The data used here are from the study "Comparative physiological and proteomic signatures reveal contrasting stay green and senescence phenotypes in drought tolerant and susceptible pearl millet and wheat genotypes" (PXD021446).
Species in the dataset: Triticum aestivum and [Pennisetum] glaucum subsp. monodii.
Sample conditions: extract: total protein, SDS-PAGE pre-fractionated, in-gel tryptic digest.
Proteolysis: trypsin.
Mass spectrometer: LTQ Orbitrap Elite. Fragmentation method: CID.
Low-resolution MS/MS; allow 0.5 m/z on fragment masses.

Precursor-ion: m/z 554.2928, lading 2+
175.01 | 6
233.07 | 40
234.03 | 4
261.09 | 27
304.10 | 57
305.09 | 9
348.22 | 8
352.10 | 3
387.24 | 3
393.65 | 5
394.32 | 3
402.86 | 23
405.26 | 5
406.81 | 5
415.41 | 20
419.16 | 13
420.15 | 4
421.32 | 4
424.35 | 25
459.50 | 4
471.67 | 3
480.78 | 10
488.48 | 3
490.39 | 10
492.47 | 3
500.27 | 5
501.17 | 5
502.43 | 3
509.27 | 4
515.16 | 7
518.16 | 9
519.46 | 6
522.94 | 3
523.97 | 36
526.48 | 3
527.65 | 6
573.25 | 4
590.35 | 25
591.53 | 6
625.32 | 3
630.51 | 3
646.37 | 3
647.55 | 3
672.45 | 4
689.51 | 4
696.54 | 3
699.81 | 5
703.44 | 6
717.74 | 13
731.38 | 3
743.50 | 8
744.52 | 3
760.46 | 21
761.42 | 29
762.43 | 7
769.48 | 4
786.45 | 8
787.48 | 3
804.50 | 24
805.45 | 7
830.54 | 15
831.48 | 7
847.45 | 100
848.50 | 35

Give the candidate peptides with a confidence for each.
FLSGLK(carb)DER
Posterior probability: 90%
Next best: n/a

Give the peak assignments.
304.10 y2, 419.16 y3, 590.35 y4, 703.44 y5, 760.46 y6, 847.45 y7, 424.35 y7^2+, 480.78 y8^2+, 261.09 b2, 348.22 b3, 405.26 b4, 689.51 b6, 804.50 b7, 402.86 b7^2+, 573.25 y4-NH3, 415.41 y7-H2O^2+, 387.24 b4-H2O, 500.27 b5-H2O, 672.45 b6-NH3, 786.45 b7-H2O, 233.07 a2, 420.15 y3 13C, 591.53 y4 13C, 805.45 b7 13C, 848.50 y7 13C

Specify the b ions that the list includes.
b2, b3, b4, b6 and b7.

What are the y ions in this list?
y2, y3, y4, y5, y6, y7 and y8.